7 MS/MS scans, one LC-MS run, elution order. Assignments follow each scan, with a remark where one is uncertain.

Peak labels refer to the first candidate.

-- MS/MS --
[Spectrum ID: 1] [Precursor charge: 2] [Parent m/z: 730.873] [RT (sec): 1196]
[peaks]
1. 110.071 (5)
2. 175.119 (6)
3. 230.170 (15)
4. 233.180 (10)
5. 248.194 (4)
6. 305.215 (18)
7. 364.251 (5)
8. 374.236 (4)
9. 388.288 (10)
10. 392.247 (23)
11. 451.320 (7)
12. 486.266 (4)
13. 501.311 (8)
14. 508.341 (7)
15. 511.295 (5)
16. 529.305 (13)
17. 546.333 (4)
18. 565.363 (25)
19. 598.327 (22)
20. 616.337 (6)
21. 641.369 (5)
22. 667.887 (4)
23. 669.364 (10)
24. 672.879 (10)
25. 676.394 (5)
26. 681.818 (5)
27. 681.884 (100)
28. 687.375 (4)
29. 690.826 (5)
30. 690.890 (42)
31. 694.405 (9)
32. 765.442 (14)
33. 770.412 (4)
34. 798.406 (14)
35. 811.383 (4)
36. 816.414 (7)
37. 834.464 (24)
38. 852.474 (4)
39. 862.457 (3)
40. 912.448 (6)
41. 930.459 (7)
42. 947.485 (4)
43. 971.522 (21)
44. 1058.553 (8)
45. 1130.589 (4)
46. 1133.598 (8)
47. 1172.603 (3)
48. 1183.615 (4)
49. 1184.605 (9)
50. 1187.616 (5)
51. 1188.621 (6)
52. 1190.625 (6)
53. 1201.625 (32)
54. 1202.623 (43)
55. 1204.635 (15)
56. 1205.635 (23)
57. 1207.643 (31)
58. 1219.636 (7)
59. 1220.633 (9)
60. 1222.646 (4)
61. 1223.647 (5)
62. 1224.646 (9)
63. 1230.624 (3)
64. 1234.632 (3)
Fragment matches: 681.884 [precursor-H3PO4++], 565.363 [y_3], 834.464 [y_6-H3PO4], 392.247 [b_1], 598.327 [b_3-H3PO4], 971.522 [y_7-H3PO4], 305.215 [whole tag], 765.442 [y_5], 798.406 [b_5-H3PO4], 529.305 [b_2], 669.364 [b_4-H3PO4], 694.405 [y_4], 501.311 [a_2], 508.341 [y_2], 451.320 [y_1], 912.448 [b_7-H3PO4], 364.251 [a_1], 110.071 [Imm-H], 511.295 [b_2-H2O], 676.394 [y_4-H2O], 486.266 [y_7-H3PO4++]
Candidates, best first: {"(tmtpro)-SHS(ph)AEGGK(tmtpro)": 0.99}

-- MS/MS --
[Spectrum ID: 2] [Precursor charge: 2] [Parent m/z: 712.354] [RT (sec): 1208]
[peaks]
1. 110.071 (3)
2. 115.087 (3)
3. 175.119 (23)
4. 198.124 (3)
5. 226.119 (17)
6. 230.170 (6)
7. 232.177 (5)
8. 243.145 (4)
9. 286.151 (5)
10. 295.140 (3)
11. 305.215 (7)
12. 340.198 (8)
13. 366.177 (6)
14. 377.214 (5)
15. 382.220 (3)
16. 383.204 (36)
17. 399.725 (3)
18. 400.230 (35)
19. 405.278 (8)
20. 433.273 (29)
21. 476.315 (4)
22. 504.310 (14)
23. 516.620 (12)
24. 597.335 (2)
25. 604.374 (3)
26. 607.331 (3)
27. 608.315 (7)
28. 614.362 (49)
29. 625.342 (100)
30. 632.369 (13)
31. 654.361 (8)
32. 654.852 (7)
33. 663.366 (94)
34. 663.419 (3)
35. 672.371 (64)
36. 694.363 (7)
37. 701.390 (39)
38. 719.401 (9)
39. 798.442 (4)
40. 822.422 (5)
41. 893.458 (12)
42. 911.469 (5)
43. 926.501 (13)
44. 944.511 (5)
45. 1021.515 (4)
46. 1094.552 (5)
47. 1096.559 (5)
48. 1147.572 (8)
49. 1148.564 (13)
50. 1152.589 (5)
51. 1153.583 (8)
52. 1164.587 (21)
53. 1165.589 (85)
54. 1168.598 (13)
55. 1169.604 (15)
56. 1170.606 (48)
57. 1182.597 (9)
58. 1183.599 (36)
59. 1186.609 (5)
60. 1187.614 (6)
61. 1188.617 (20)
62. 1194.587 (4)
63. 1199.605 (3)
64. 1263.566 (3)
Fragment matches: 625.342 [y_5], 663.366 [precursor-H3PO4++], 614.362 [b_3-H2O], 701.390 [b_4-H3PO4], 383.204 [y_3-NH3], 400.230 [y_3], 433.273 [b_1], 175.119 [y_1], 226.119 [PQ internal], 504.310 [b_2], 926.501 [b_6-H3PO4], 632.369 [b_3], 893.458 [y_8-H3PO4], 405.278 [a_1], 694.363 [y_6-H3PO4], 305.215 [whole tag], 608.315 [y_5-NH3], 286.151 [y_2-NH3], 822.422 [y_7-H3PO4], 476.315 [a_2], 798.442 [b_5-H3PO4], 604.374 [a_3], 198.124 [PQ-CO internal], 382.220 [y_3-H2O]
Candidates, best first: {"(tmtpro)-QAQS(ph)PQPQR": 0.99}

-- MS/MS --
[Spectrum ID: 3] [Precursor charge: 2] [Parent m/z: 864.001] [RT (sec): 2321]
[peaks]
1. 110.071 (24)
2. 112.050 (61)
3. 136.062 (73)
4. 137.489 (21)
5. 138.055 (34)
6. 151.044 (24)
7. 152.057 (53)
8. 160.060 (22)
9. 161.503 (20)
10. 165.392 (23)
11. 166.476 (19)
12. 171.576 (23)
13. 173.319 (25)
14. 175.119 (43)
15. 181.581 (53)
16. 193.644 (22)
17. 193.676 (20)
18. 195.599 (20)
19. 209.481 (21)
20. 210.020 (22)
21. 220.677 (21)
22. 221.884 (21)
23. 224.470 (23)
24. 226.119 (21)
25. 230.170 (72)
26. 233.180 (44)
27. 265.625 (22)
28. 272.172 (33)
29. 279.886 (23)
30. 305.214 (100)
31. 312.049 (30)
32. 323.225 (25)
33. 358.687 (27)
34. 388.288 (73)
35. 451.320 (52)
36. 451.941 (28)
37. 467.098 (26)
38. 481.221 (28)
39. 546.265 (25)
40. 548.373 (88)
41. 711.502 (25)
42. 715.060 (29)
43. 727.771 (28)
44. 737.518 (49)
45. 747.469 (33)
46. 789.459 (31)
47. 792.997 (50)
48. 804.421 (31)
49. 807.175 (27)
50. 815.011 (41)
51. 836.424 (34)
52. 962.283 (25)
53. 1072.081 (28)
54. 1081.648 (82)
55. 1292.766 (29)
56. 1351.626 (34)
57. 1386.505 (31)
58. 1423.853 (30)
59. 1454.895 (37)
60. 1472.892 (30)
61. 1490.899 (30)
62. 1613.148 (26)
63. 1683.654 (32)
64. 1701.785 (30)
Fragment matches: 305.214 [whole tag], 548.373 [y_2], 1081.648 [b_5-H3PO4], 451.320 [y_1], 737.518 [b_1], 815.011 [precursor-H3PO4++]
Candidates, best first: {"(tmtpro)-K(tmtpro)SSTS(ph)PK(tmtpro)": 0.80}

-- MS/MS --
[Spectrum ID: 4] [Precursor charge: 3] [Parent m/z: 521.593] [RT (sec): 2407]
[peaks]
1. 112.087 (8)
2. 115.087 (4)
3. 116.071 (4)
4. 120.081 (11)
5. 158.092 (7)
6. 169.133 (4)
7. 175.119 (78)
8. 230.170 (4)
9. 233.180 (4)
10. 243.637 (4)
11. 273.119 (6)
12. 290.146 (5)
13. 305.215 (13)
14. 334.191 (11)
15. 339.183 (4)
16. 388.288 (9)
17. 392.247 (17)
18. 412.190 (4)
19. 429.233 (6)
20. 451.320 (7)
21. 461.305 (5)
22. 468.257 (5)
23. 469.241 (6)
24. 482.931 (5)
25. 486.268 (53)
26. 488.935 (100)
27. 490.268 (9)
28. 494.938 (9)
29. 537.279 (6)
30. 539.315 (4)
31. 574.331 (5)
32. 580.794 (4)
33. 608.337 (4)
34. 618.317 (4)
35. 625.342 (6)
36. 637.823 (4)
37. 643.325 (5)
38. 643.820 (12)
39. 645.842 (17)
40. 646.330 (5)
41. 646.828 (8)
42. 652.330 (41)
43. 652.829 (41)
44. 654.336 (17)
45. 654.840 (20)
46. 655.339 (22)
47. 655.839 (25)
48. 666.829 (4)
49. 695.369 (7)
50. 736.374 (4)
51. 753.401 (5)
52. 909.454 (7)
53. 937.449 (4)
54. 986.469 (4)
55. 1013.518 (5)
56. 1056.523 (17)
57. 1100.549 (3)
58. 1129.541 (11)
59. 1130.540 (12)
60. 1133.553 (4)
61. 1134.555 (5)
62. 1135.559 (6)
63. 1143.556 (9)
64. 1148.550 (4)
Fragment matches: 488.935 [precursor-H3PO4+++], 175.119 [y_1], 486.268 [y_4], 645.842 [b_9-H3PO4++], 392.247 [b_1], 305.215 [whole tag], 120.081 [Imm-F], 490.268 [b_6-H3PO4++], 112.087 [Imm-R-NH3], 695.369 [b_4-H3PO4], 158.092 [y_1-NH3], 625.342 [y_5-NH3], 537.279 [y_9-H3PO4++], 469.241 [y_4-NH3], 273.119 [y_2-NH3], 429.233 [y_7++], 290.146 [y_2], 468.257 [y_4-H2O], 753.401 [y_6-NH3], 539.315 [b_2], 243.637 [y_4++], 608.337 [b_3-H3PO4]
Candidates, best first: {"(tmtpro)-SFS(ph)SQRPVDR": 0.85, "(tmtpro)-SFSS(ph)QRPVDR": 0.10}

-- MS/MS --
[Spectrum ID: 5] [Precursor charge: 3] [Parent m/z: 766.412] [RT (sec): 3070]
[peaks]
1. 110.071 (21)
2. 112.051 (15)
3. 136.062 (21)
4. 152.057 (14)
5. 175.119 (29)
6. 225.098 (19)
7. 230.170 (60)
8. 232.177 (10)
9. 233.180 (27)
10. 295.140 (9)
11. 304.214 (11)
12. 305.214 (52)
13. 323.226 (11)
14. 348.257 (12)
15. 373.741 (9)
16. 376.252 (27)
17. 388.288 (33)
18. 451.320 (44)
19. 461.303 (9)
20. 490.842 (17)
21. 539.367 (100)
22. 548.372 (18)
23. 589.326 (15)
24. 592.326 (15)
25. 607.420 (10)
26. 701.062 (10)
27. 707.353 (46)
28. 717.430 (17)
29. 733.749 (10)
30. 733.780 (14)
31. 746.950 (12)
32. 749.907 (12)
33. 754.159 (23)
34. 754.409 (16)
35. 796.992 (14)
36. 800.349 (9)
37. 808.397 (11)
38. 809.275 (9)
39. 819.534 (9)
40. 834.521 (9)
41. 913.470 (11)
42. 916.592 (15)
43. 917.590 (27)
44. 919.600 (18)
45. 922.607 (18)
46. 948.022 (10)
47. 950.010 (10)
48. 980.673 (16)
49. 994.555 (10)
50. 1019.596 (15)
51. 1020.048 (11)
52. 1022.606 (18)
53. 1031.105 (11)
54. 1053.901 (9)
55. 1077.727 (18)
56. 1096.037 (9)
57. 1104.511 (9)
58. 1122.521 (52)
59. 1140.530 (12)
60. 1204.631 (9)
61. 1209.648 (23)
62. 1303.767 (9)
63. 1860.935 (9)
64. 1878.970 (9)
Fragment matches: 539.367 [y_4++], 305.214 [whole tag], 1122.521 [b_9-H3PO4], 707.353 [b_4], 451.320 [y_1], 376.252 [b_1], 1077.727 [y_4], 490.842 [y_3++], 980.673 [y_3], 592.326 [b_3], 746.950 [y_9-H3PO4++], 348.257 [a_1], 808.397 [b_5], 733.749 [precursor-H3PO4+++]
Candidates, best first: {"(tmtpro)-ASEDTTSGS(ph)PPK(tmtpro)K(tmtpro)": 0.65, "(tmtpro)-ASEDTT(ph)SGSPPK(tmtpro)K(tmtpro)": 0.20, "(tmtpro)-ASEDTTS(ph)GSPPK(tmtpro)K(tmtpro)": 0.15}

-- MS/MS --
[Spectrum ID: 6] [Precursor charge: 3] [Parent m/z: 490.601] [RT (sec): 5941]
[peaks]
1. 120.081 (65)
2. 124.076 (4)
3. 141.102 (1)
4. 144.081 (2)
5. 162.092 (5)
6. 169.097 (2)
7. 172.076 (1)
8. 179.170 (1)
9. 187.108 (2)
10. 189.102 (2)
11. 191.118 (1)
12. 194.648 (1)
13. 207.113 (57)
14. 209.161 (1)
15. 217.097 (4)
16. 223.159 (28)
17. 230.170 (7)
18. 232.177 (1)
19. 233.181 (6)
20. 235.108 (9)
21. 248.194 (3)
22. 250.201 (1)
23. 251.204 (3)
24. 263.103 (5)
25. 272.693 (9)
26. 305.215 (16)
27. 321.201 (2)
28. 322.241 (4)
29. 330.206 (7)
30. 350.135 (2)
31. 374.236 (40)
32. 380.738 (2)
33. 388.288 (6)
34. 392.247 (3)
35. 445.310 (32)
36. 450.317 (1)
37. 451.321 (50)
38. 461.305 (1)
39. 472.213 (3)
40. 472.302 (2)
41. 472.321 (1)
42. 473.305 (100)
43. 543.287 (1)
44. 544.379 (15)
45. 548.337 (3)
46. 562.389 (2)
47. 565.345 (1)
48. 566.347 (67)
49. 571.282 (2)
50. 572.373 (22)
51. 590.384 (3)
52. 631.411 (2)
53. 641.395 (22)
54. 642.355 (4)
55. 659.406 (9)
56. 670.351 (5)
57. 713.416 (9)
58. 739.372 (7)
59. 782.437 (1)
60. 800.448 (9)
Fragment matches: 473.305 [b_2-H3PO4], 566.347 [y_2], 120.081 [Imm-F], 207.113 [SF-CO internal], 451.321 [y_1], 572.373 [b_3-H3PO4], 305.215 [whole tag], 235.108 [SF internal], 659.406 [b_4-H3PO4], 713.416 [y_3], 800.448 [y_4], 739.372 [b_4-H2O], 670.351 [b_3], 263.103 [FD internal], 642.355 [a_3], 217.097 [SF-H2O internal], 548.337 [y_2-H2O], 472.213 [b_1], 187.108 [VS internal], 169.097 [VS-H2O internal], 350.135 [SFD internal], 571.282 [b_2], 782.437 [y_4-H2O], 543.287 [a_2]
Candidates, best first: {"(tmtpro)-S(ph)VVSFDK(tmtpro)": 0.99}

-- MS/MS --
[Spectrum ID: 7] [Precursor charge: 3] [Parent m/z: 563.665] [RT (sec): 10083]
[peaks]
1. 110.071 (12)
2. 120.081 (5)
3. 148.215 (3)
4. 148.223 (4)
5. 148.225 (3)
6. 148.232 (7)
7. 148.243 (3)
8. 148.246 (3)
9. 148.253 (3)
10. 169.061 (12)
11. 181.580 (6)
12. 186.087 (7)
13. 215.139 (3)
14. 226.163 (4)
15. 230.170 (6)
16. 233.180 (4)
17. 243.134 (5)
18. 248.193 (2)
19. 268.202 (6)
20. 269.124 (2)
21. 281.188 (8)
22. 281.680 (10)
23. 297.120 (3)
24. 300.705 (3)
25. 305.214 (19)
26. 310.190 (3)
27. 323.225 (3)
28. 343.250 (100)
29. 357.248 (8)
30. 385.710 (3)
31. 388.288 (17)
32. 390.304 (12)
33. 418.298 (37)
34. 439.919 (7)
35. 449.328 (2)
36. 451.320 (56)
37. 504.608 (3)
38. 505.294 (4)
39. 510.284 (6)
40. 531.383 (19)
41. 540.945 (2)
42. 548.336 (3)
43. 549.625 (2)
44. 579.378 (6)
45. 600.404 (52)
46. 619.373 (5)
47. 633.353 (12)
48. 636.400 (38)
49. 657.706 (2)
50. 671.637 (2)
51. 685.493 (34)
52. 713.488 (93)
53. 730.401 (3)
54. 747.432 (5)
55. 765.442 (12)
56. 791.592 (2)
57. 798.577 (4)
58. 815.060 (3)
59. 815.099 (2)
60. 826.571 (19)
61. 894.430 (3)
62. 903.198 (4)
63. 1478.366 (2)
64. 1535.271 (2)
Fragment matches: 713.488 [b_4-H3PO4], 451.320 [y_1], 600.404 [b_3-H3PO4], 636.400 [y_3], 418.298 [b_1], 826.571 [b_5-H3PO4], 305.214 [whole tag], 531.383 [b_2], 765.442 [y_4], 390.304 [a_1], 281.680 [y_2-NH3++], 186.087 [GQ internal], 579.378 [y_2], 619.373 [y_3-NH3], 243.134 [LE internal], 747.432 [y_4-H2O], 226.163 [y_1++], 215.139 [LE-CO internal], 310.190 [y_3-NH3++]
Candidates, best first: {"(tmtpro)-ILS(ph)LLEGQK(tmtpro)": 0.99}

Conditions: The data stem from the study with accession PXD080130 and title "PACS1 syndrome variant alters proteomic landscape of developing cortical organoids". organism=Homo sapiens. The sample: material: cortical organoids. The proteins had been digested by trypsin. Recorded with HCD fragmentation (instrument: Orbitrap Fusion Lumos).